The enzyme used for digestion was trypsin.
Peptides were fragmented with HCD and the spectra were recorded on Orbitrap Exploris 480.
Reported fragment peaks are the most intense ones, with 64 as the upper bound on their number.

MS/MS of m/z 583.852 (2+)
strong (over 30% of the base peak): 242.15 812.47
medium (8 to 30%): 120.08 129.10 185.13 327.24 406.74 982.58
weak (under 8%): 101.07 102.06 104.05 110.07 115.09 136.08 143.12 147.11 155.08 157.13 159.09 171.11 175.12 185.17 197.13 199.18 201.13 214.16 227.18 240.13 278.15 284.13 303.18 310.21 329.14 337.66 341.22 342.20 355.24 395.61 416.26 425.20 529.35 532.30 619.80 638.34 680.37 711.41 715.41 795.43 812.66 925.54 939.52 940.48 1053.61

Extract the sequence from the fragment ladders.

The neutral mass calculated from the precursor m/z 583.852 and charge 2+ is 1165.689 Da.

The y series is read from the C-terminus and starts from water plus a proton (19.018):
y1 175.12: +156.10 = R
y2 303.18: +128.06 = Q
y3 416.26: +113.08 = L/I
y4 529.35: +113.09 = L/I
y 715.41: +186.06 = a gap (could be W, or A + D, or E + G, in either order)
y 812.47: +97.06 = P
y 982.58: +170.11 = a gap (could be A + V, or G + L/I, in either order)
y 1053.61: +71.03 = A
Subtracting the last y ion from MH+: 113.09 = L/I

b ladder as read from the N-terminus, with a proton (1.007) as the base:
b2 185.13: +184.12 = a gap (could be A + L/I, in either order)
b3 242.15: +57.02 = G
b4 355.24: +113.09 = L/I

Reading, N- to C-terminus: LAGLP[gap 186.06]LLQR (unresolved stretches are given as masses). Read L as L or I.

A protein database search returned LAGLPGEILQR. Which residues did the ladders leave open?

GE weighs 186.064, for the gap of 186.06.
Total: 1165.682 Da calculated, 1165.689 Da from the precursor.

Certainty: confident, 99%
Peak labels: Imm-Q 101.07, Imm-E 102.06, GL-CO internal 143.12, PG internal 155.08, a2 157.13, GL internal 171.11, y1 175.12, b2 185.13, IL-CO internal 199.18, a3 214.16, IL internal 227.18, b3 242.15, PGE internal 284.13, y2 303.18, a4 327.24, b4 355.24, y7 2+ 406.74, y3 416.26, y4 529.35, y6 715.41, y7-NH3 795.43, y7 812.47, y9 982.58, y10 1053.61